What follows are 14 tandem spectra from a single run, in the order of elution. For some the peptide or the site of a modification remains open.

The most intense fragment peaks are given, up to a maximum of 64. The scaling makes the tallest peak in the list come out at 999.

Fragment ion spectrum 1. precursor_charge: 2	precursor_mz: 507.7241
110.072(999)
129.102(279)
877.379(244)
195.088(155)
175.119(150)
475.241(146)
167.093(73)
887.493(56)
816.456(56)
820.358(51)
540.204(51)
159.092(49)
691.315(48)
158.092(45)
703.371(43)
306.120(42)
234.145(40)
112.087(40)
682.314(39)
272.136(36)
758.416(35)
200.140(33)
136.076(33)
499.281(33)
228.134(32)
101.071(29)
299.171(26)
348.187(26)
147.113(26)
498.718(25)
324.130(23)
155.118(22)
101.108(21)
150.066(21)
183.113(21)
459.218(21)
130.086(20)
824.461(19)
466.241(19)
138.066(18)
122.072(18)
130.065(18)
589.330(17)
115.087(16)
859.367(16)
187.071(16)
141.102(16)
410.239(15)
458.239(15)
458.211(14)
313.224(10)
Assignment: HGETDWNR (99%)
Explained intensity: 67%
Assigned peaks: 175.119 -> y1+ +R | 475.241 -> y3+ +WN | 691.315 -> y5+ +TD | 820.358 -> y6+ +E | 877.379 -> y7+ +G | 195.088 -> b2+ +HG | 324.130 -> b3+ +E | 540.204 -> b5+ +TD | 158.092 -> y1-NH3+ | 272.136 -> y2-NH3+ | 458.211 -> y3-NH3+ | 859.367 -> y7-H2O+ | 306.120 -> b3-H2O+ | 167.093 -> a2+ | 498.718 -> p-H2O++ | 187.071 -> internal GE | 110.072 -> imm H | 112.087 -> imm R-NH3 | 159.092 -> imm W

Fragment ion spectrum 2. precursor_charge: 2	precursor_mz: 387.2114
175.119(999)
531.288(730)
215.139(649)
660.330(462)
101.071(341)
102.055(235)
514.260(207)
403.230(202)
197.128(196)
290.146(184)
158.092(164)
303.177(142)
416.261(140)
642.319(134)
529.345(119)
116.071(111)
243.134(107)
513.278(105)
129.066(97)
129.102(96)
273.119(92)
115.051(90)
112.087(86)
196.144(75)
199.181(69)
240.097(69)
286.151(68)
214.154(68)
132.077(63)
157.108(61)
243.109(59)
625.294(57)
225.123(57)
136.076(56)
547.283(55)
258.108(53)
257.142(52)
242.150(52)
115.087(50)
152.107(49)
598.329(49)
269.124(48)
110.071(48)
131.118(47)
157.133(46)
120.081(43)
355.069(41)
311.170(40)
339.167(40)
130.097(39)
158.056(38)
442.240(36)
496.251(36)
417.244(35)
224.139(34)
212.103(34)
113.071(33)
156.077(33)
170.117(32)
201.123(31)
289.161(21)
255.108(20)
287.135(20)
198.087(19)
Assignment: IELDGAR (75%); IEDLGAR (5%); other (20%)
Two adjacent residues could be the other way round.
Assigned peaks (top candidate): 175.119 -> y1+ +R | 303.177 -> y3+ +GA | 531.288 -> y5+ +LD | 660.330 -> y6+ +E | 243.134 -> b2+ +IE | 157.108 -> y1-H2O+ | 158.092 -> y1-NH3+ | 286.151 -> y3-NH3+ | 513.278 -> y5-H2O+ | 514.260 -> y5-NH3+ | 257.142 -> y5-H2O++ | 642.319 -> y6-H2O+ | 225.123 -> b2-H2O+ | 215.139 -> a2+ | 101.071 -> internal GA-CO | 129.066 -> internal GA | 102.055 -> imm E | 112.087 -> imm R-NH3

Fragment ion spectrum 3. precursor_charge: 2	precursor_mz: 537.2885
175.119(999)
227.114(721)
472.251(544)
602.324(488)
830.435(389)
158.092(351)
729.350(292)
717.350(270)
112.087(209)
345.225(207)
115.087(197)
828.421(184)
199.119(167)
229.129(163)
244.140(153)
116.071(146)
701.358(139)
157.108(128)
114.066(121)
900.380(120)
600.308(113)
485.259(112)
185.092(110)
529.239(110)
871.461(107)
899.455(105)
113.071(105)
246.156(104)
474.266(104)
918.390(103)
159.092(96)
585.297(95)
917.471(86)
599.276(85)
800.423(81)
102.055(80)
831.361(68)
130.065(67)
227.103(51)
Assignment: SRLDQEVAR (99%)
Explained intensity: 79%
Assigned peaks: 175.119 -> y1+ +R | 246.156 -> y2+ +A | 345.225 -> y3+ +V | 474.266 -> y4+ +E | 602.324 -> y5+ +Q | 717.350 -> y6+ +D | 830.435 -> y7+ +L | 244.140 -> b2+ +SR | 472.251 -> b4+ +LD | 600.308 -> b5+ +Q | 729.350 -> b6+ +E | 828.421 -> b7+ +V | 899.455 -> b8+ +A | 157.108 -> y1-H2O+ | 158.092 -> y1-NH3+ | 229.129 -> y2-NH3+ | 585.297 -> y5-NH3+ | 485.259 -> y8-NH3++ | 227.114 -> b2-NH3+ | 701.358 -> a6+ | 800.423 -> a7+ | 871.461 -> a8+ | 102.055 -> imm E | 112.087 -> imm R-NH3

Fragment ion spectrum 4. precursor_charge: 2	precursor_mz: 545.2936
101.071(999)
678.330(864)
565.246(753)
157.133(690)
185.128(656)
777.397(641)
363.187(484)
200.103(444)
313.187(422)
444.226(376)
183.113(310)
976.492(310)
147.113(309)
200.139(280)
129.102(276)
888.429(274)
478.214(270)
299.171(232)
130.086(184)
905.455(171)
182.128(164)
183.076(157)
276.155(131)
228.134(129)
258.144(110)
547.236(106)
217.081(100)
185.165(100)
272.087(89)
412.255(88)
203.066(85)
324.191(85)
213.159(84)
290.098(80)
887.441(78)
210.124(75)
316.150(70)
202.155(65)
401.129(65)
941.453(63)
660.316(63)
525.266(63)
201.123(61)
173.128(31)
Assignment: IAQVLSDSEK (99%)
Explained intensity: 93%
Organism: Synechococcus sp.
Assigned peaks: 147.113 -> y1+ +K | 276.155 -> y2+ +E | 363.187 -> y3+ +S | 478.214 -> y4+ +D | 565.246 -> y5+ +S | 678.330 -> y6+ +L | 777.397 -> y7+ +V | 905.455 -> y8+ +Q | 976.492 -> y9+ +A | 185.128 -> b2+ +IA | 313.187 -> b3+ +Q | 412.255 -> b4+ +V | 129.102 -> y1-H2O+ | 130.086 -> y1-NH3+ | 258.144 -> y2-H2O+ | 547.236 -> y5-H2O+ | 660.316 -> y6-H2O+ | 887.441 -> y8-H2O+ | 888.429 -> y8-NH3+ | 444.226 -> y8-H2O++ | 157.133 -> a2+ | 173.128 -> internal LS-CO | 183.113 -> internal LS-H2O | 185.165 -> internal VL-CO | 200.103 -> internal AQ | 200.139 -> internal QV-CO | 201.123 -> internal LS | 203.066 -> internal SD | 213.159 -> internal VL | 217.081 -> internal SE | 228.134 -> internal QV | 272.087 -> internal SDS-H2O | 290.098 -> internal SDS | 299.171 -> internal AQV | 316.150 -> internal LSD | 101.071 -> imm Q

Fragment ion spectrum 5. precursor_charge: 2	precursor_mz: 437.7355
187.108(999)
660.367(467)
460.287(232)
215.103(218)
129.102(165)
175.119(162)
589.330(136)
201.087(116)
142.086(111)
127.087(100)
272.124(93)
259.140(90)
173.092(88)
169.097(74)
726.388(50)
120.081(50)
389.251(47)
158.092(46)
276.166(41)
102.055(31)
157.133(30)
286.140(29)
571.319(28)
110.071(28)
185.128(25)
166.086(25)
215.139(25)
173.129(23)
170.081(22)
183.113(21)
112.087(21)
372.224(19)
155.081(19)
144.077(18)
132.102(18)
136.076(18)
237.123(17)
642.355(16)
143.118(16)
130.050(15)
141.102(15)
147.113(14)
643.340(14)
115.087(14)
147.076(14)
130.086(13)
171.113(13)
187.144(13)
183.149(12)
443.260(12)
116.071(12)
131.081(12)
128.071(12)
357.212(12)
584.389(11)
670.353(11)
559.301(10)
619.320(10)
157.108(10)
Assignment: DVAEALTR (99%)
Explained intensity: 76%
Organism: Synechococcus elongatus
Assigned peaks: 175.119 -> y1+ +R | 276.166 -> y2+ +T | 389.251 -> y3+ +L | 460.287 -> y4+ +A | 589.330 -> y5+ +E | 660.367 -> y6+ +A | 215.103 -> b2+ +DV | 286.140 -> b3+ +A | 157.108 -> y1-H2O+ | 158.092 -> y1-NH3+ | 259.140 -> y2-NH3+ | 372.224 -> y3-NH3+ | 443.260 -> y4-NH3+ | 571.319 -> y5-H2O+ | 642.355 -> y6-H2O+ | 643.340 -> y6-NH3+ | 187.108 -> a2+ | 143.118 -> internal VA-CO | 157.133 -> internal AL-CO | 171.113 -> internal VA | 173.092 -> internal AE-CO | 185.128 -> internal AL | 187.144 -> internal LT-CO | 201.087 -> internal AE | 215.139 -> internal LT | 272.124 -> internal AEA | 102.055 -> imm E | 112.087 -> imm R-NH3

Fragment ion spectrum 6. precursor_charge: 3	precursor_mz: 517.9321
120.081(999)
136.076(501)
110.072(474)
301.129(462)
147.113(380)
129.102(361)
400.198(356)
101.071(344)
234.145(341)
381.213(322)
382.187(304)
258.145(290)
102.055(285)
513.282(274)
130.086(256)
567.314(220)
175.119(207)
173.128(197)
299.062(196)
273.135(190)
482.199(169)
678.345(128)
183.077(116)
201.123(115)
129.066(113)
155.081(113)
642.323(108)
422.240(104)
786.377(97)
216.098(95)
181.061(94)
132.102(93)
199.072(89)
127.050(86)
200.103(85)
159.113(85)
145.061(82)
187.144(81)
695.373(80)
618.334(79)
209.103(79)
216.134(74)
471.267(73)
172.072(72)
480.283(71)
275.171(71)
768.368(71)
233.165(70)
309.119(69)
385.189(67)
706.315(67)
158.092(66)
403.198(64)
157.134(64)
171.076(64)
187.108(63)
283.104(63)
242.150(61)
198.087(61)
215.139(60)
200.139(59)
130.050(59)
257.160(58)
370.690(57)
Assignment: HYVLESGAQSVFSK (99%)
Explained intensity: 70%
Assigned peaks: 147.113 -> y1+ +K | 234.145 -> y2+ +S | 381.213 -> y3+ +F | 480.283 -> y4+ +V | 567.314 -> y5+ +S | 695.373 -> y6+ +Q | 301.129 -> b2+ +HY | 400.198 -> b3+ +V | 513.282 -> b4+ +L | 642.323 -> b5+ +E | 786.377 -> b7+ +SG | 129.102 -> y1-H2O+ | 130.086 -> y1-NH3+ | 216.134 -> y2-H2O+ | 678.345 -> y6-NH3+ | 382.187 -> b3-H2O+ | 768.368 -> b7-H2O+ | 273.135 -> a2+ | 127.050 -> internal SG-H2O | 129.066 -> internal GA | 145.061 -> internal SG | 159.113 -> internal SV-CO | 187.108 -> internal SV | 198.087 -> internal QS-H2O | 200.103 -> internal AQ | 216.098 -> internal QS | 101.071 -> imm Q | 102.055 -> imm E | 110.072 -> imm H | 120.081 -> imm F | 136.076 -> imm Y

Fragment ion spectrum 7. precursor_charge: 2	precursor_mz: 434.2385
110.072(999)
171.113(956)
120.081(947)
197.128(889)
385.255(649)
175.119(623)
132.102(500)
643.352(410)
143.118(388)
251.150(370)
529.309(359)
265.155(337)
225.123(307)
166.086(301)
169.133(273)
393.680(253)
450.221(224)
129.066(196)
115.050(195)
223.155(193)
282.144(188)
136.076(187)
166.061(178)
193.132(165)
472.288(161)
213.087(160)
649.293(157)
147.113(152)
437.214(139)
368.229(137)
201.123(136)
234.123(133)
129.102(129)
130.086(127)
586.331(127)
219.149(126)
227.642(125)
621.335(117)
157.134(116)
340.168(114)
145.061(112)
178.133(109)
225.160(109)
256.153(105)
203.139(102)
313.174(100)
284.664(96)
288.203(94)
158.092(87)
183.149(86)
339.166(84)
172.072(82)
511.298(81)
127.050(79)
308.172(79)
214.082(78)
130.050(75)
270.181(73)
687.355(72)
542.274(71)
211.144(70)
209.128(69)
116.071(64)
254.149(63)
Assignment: (pyro)-QIGGGSPLR (99%)
Explained intensity: 36%
Organism: Synechococcus elongatus
Assigned peaks: 175.119 -> y1+ +R | 288.203 -> y2+ +L | 385.255 -> y3+ +P | 472.288 -> y4+ +S | 529.309 -> y5+ +G | 265.155 -> y5++ | 586.331 -> y6+ +G | 643.352 -> y7+ +G | 225.123 -> b2+ +(pyro)-QI | 282.144 -> b3+ +G | 339.166 -> b4+ +G | 158.092 -> y1-NH3+ | 368.229 -> y3-NH3+ | 227.642 -> y4-H2O++ | 511.298 -> y5-H2O+ | 256.153 -> y5-H2O++ | 284.664 -> y6-H2O++ | 313.174 -> y7-H2O++ | 197.128 -> a2+ | 254.149 -> a3+ | 172.072 -> internal GGG

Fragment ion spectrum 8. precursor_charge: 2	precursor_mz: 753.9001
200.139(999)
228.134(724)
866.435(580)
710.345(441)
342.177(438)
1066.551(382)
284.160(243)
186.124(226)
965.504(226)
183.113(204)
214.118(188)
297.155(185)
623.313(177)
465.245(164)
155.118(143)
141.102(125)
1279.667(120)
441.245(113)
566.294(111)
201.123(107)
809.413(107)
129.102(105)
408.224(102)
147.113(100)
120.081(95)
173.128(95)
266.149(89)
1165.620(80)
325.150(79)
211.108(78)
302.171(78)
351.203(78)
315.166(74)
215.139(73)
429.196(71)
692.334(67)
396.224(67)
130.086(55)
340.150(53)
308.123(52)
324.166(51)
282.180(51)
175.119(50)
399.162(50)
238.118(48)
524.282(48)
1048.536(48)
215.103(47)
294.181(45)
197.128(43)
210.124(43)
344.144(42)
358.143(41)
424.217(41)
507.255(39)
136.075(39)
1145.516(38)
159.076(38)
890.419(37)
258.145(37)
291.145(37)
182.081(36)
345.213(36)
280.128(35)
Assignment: NINVTVGVSGTGGGFK (99%)
Explained intensity: 80%
Organism: Synechococcus elongatus
Assigned peaks: 147.113 -> y1+ +K | 294.181 -> y2+ +F | 351.203 -> y3+ +G | 408.224 -> y4+ +G | 465.245 -> y5+ +G | 566.294 -> y6+ +T | 623.313 -> y7+ +G | 710.345 -> y8+ +S | 809.413 -> y9+ +V | 866.435 -> y10+ +G | 965.504 -> y11+ +V | 1066.551 -> y12+ +T | 1165.620 -> y13+ +V | 1279.667 -> y14+ +N | 228.134 -> b2+ +NI | 342.177 -> b3+ +N | 441.245 -> b4+ +V | 129.102 -> y1-H2O+ | 130.086 -> y1-NH3+ | 692.334 -> y8-H2O+ | 1048.536 -> y12-H2O+ | 210.124 -> b2-H2O+ | 211.108 -> b2-NH3+ | 324.166 -> b3-H2O+ | 325.150 -> b3-NH3+ | 424.217 -> b4-NH3+ | 524.282 -> b5-H2O+ | 200.139 -> a2+ | 159.076 -> internal GT | 173.128 -> internal VT-CO | 183.113 -> internal VT-H2O | 186.124 -> internal NV-CO | 201.123 -> internal VT | 214.118 -> internal NV | 258.145 -> internal TVG | 297.155 -> internal NVT-H2O | 315.166 -> internal NVT | 120.081 -> imm F

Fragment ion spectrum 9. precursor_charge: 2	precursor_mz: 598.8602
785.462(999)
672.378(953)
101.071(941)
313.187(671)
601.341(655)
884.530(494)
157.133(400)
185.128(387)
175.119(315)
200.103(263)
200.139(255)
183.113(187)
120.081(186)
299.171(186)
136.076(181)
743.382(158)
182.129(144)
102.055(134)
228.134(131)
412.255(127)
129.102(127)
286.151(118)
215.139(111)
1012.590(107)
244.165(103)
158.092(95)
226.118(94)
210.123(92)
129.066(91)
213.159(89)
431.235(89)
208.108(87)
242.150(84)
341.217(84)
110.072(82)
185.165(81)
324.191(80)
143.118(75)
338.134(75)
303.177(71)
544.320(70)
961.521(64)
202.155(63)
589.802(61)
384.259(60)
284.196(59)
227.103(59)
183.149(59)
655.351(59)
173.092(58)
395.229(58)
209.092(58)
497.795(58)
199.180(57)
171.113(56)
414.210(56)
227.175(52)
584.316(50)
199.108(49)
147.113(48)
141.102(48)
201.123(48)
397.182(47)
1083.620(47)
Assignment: LAQVLAGLQQR (99%)
Explained intensity: 76%
Assigned peaks: 175.119 -> y1+ +R | 303.177 -> y2+ +Q | 431.235 -> y3+ +Q | 544.320 -> y4+ +L | 601.341 -> y5+ +G | 672.378 -> y6+ +A | 785.462 -> y7+ +L | 884.530 -> y8+ +V | 1012.590 -> y9+ +Q | 1083.620 -> y10+ +A | 185.128 -> b2+ +LA | 313.187 -> b3+ +Q | 412.255 -> b4+ +V | 158.092 -> y1-NH3+ | 286.151 -> y2-NH3+ | 414.210 -> y3-NH3+ | 584.316 -> y5-NH3+ | 655.351 -> y6-NH3+ | 395.229 -> b4-NH3+ | 157.133 -> a2+ | 384.259 -> a4+ | 129.066 -> internal AG | 143.118 -> internal GL-CO | 171.113 -> internal GL | 185.165 -> internal VL-CO | 200.103 -> internal AQ | 200.139 -> internal QV-CO | 213.159 -> internal VL | 228.134 -> internal QV | 242.150 -> internal LQ | 284.196 -> internal VLA | 299.171 -> internal AQV | 341.217 -> internal QVL | 101.071 -> imm Q

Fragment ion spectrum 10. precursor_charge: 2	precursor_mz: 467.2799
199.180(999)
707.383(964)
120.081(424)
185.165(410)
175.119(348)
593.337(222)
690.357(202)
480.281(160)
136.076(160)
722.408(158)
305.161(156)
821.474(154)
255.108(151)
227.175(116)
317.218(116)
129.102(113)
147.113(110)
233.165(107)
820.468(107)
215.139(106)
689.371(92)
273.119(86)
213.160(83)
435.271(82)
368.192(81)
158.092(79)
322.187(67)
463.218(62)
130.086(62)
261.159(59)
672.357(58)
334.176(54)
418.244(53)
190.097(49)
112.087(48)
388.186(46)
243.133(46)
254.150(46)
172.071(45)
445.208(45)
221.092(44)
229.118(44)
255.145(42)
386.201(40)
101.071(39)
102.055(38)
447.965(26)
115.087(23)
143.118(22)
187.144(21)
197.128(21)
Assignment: LINGTLFR (99%)
Explained intensity: 67%
Organism: Synechococcus elongatus
Assigned peaks: 175.119 -> y1+ +R | 322.187 -> y2+ +F | 435.271 -> y3+ +L | 593.337 -> y5+ +GT | 707.383 -> y6+ +N | 820.468 -> y7+ +I | 227.175 -> b2+ +LI | 158.092 -> y1-NH3+ | 305.161 -> y2-NH3+ | 418.244 -> y3-NH3+ | 689.371 -> y6-H2O+ | 690.357 -> y6-NH3+ | 199.180 -> a2+ | 172.071 -> internal NG | 187.144 -> internal TL-CO | 197.128 -> internal TL-H2O | 215.139 -> internal TL | 233.165 -> internal LF-CO | 255.108 -> internal NGT-H2O | 261.159 -> internal LF | 273.119 -> internal NGT | 386.201 -> internal INGT | 112.087 -> imm R-NH3 | 120.081 -> imm F

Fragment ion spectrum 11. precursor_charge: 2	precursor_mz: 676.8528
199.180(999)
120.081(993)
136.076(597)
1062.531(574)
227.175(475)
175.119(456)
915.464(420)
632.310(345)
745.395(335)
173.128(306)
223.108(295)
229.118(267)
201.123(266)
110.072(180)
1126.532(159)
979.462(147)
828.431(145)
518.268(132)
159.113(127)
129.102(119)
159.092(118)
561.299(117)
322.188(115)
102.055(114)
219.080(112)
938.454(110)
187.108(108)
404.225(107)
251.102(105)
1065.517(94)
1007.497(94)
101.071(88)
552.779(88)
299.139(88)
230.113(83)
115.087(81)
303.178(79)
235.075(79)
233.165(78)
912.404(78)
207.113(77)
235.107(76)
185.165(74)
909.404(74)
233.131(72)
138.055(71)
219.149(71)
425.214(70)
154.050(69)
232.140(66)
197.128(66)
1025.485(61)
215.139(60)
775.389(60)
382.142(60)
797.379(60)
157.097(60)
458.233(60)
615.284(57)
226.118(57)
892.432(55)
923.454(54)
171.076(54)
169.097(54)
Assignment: LIFSM(ox)LNNTQR (99%)
Explained intensity: 55%
Assigned peaks: 175.119 -> y1+ +R | 303.178 -> y2+ +Q | 404.225 -> y3+ +T | 518.268 -> y4+ +N | 632.310 -> y5+ +N | 745.395 -> y6+ +L | 892.432 -> y7+ +M(ox) | 979.462 -> y8+ +S | 1126.532 -> y9+ +F | 227.175 -> b2+ +LI | 615.284 -> y5-NH3+ | 828.431 -> y7-CH4SO+ | 915.464 -> y8-CH4SO+ | 1062.531 -> y9-CH4SO+ | 199.180 -> a2+ | 207.113 -> internal FS-CO | 230.113 -> internal TQ | 235.075 -> internal SM(ox) | 235.107 -> internal FS | 382.142 -> internal FSM(ox) | 101.071 -> imm Q | 120.081 -> imm F

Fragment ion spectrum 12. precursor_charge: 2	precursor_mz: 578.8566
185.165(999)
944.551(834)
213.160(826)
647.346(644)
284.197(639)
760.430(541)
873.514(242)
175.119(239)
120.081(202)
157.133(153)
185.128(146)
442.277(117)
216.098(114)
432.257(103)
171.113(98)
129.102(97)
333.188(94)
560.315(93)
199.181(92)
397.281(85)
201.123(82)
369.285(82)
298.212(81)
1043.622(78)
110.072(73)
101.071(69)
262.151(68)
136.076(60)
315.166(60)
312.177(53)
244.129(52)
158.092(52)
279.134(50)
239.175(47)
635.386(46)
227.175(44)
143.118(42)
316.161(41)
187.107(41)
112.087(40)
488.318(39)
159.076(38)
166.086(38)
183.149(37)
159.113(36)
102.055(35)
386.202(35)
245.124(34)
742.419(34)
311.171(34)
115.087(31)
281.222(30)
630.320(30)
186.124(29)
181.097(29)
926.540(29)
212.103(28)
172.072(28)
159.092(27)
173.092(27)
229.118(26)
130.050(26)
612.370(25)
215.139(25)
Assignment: IVALISQVASR (99%)
Explained intensity: 83%
Organism: Synechococcus elongatus
Assigned peaks: 175.119 -> y1+ +R | 262.151 -> y2+ +S | 333.188 -> y3+ +A | 432.257 -> y4+ +V | 560.315 -> y5+ +Q | 647.346 -> y6+ +S | 760.430 -> y7+ +I | 873.514 -> y8+ +L | 944.551 -> y9+ +A | 1043.622 -> y10+ +V | 213.160 -> b2+ +IV | 284.197 -> b3+ +A | 397.281 -> b4+ +L | 158.092 -> y1-NH3+ | 245.124 -> y2-NH3+ | 316.161 -> y3-NH3+ | 630.320 -> y6-NH3+ | 742.419 -> y7-H2O+ | 926.540 -> y9-H2O+ | 185.165 -> a2+ | 369.285 -> a4+ | 143.118 -> internal VA-CO | 157.133 -> internal AL-CO | 159.076 -> internal AS | 171.113 -> internal VA | 185.128 -> internal AL | 199.181 -> internal LI-CO | 201.123 -> internal IS | 216.098 -> internal SQ | 227.175 -> internal LI | 298.212 -> internal ALI | 315.166 -> internal SQV | 386.202 -> internal SQVA | 101.071 -> imm Q | 112.087 -> imm R-NH3

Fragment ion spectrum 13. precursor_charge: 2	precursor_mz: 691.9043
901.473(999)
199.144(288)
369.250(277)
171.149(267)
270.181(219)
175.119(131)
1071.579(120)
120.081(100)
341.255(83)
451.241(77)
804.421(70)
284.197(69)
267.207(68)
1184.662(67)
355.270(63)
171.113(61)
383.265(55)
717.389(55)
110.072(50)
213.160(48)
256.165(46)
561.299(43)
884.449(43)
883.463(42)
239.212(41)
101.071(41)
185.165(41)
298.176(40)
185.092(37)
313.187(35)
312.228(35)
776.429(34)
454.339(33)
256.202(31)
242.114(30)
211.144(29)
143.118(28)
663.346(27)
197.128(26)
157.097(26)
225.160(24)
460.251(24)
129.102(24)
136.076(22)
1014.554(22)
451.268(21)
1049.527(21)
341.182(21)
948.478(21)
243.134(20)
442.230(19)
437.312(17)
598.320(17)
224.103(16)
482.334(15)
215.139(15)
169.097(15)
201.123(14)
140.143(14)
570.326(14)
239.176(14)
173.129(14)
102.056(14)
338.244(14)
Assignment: VVIGIPSGVTGVER (99%)
Explained intensity: 81%
Organism: Synechococcus elongatus
Assigned peaks: 175.119 -> y1+ +R | 460.251 -> y4+ +GVE | 561.299 -> y5+ +T | 717.389 -> y7+ +GV | 804.421 -> y8+ +S | 901.473 -> y9+ +P | 451.241 -> y9++ | 1014.554 -> y10+ +I | 1071.579 -> y11+ +G | 1184.662 -> y12+ +I | 199.144 -> b2+ +VV | 312.228 -> b3+ +I | 369.250 -> b4+ +G | 482.334 -> b5+ +I | 883.463 -> y9-H2O+ | 884.449 -> y9-NH3+ | 171.149 -> a2+ | 341.255 -> a4+ | 454.339 -> a5+ | 129.102 -> internal GV-CO | 143.118 -> internal IG-CO | 157.097 -> internal GV | 171.113 -> internal IG | 173.129 -> internal VT-CO | 185.092 -> internal PS | 185.165 -> internal VI-CO | 201.123 -> internal VT | 211.144 -> internal IP | 213.160 -> internal VI | 224.103 -> internal PSG-H2O | 242.114 -> internal PSG | 270.181 -> internal VIG | 284.197 -> internal IGI | 298.176 -> internal IPS | 341.182 -> internal PSGV | 383.265 -> internal VIGI | 442.230 -> internal PSGVT | 102.056 -> imm E

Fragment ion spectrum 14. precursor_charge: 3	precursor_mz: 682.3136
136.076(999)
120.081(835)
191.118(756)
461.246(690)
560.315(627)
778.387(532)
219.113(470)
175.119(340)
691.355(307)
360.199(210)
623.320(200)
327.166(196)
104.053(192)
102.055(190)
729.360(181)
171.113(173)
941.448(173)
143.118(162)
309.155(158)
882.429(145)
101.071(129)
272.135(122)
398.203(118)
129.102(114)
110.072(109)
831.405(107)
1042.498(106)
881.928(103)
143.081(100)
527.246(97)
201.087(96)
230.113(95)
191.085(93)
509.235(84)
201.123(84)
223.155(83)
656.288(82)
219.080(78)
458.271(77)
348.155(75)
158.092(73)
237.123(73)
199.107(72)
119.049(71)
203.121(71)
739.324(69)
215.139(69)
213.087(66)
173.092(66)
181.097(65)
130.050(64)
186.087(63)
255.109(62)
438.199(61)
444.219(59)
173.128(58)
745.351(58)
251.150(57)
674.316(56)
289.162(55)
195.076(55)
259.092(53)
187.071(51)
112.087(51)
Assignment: AFEPTQAEETYSMVTANR (99%)
Explained intensity: 80%
Assigned peaks: 175.119 -> y1+ +R | 289.162 -> y2+ +N | 360.199 -> y3+ +A | 461.246 -> y4+ +T | 560.315 -> y5+ +V | 691.355 -> y6+ +M | 778.387 -> y7+ +S | 941.448 -> y8+ +Y | 1042.498 -> y9+ +T | 219.113 -> b2+ +AF | 348.155 -> b3+ +E | 674.316 -> b6+ +PTQ | 745.351 -> b7+ +A | 158.092 -> y1-NH3+ | 272.135 -> y2-NH3+ | 444.219 -> y4-NH3+ | 191.118 -> a2+ | 171.113 -> internal PT-CO | 173.092 -> internal TA | 173.128 -> internal VT-CO | 181.097 -> internal PT-H2O | 186.087 -> internal AN | 191.085 -> internal SM-CO | 199.107 -> internal PT | 201.087 -> internal AE | 201.123 -> internal VT | 219.080 -> internal SM | 230.113 -> internal TQ | 259.092 -> internal EE | 309.155 -> internal PTQ-H2O | 327.166 -> internal PTQ | 398.203 -> internal PTQA | 527.246 -> internal PTQAE | 656.288 -> internal PTQAEE | 101.071 -> imm Q | 102.055 -> imm E | 104.053 -> imm M | 112.087 -> imm R-NH3 | 120.081 -> imm F | 136.076 -> imm Y

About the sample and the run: Derived from Synechococcus elongatus PCC 7942 = FACHB-805. The study examines how thylakoid membranes and photosynthetic complexes are formed in the cyanobacterium Synechococcus elongatus PCC 7942. Thylakoid biogenesis was modulated by light: cultures were grown 14 days under growth light or high light, then the high-light culture was moved to low light for 5 days. Thylakoid membrane proteomes were compared across these stages by label-free quantification. Isolated thylakoid membranes digested in-solution with trypsin (Rapigest, ammonium bicarbonate), C18 StageTip desalting; nanoLC-MS/MS on a Q Exactive in data-dependent top-10 mode; label-free quantification in Progenesis QI. Experimental condition: strain: PCC 7942; material: isolated thylakoid membranes; genotype: wild type; medium: BG11; treatment: growth light (40 µmol photons m-2 s-1); time: 14 days. The digesting enzyme was trypsin. Source instrument: Q Exactive.